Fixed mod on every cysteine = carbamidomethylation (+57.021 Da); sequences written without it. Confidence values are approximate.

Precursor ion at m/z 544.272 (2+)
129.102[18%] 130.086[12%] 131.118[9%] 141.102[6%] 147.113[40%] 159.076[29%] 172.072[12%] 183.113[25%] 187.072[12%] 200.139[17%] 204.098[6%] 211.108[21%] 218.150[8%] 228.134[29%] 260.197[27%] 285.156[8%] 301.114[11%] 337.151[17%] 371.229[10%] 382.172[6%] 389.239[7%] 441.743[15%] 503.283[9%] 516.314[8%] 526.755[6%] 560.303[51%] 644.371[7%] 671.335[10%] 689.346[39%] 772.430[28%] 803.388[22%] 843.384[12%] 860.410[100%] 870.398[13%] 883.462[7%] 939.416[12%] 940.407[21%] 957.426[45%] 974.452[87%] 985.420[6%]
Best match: INGNEGNELK, firm, 99%
Mods: none; Molecular formula: C44H74N14O18; Calculated monoisotopic mass: 1086.5306 Da; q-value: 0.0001; Neutral mass: 1086.529 Da
Identified fragments: y(1)-H2O at 129.102 | y(1)-NH3 at 130.086 | y(1) at 147.113 | int(EG-CO) at 159.076 | int(NG) at 172.072 | int(EG) at 187.072 | a(2) at 200.139 | b(2)-NH3 at 211.108 | b(2) at 228.134 | y(2) at 260.197 | b(3) at 285.156 | int(GNE) at 301.114 | y(3)-H2O at 371.229 | b(4)-NH3 at 382.172 | y(3) at 389.239 | y(4) at 503.283 | y(5) at 560.303 | y(6)-H2O at 671.335 | y(6) at 689.346 | y(7) at 803.388 | y(8)-NH3 at 843.384 | y(8) at 860.410 | y(9)-NH3 at 957.426 | y(9) at 974.452

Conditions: Source organism: Entamoeba histolytica HM-1:IMSS. Recorded for this sample: strain: HM-1:IMSS; material: trophozoites; genotype: empty vector (pEhEx-HA mock); treatment: DSP crosslinking; medium: BIS medium; extract: anti-HA co-immunoprecipitation eluate. Peptides were generated by digestion with trypsin. Instrument: Orbitrap Fusion Lumos.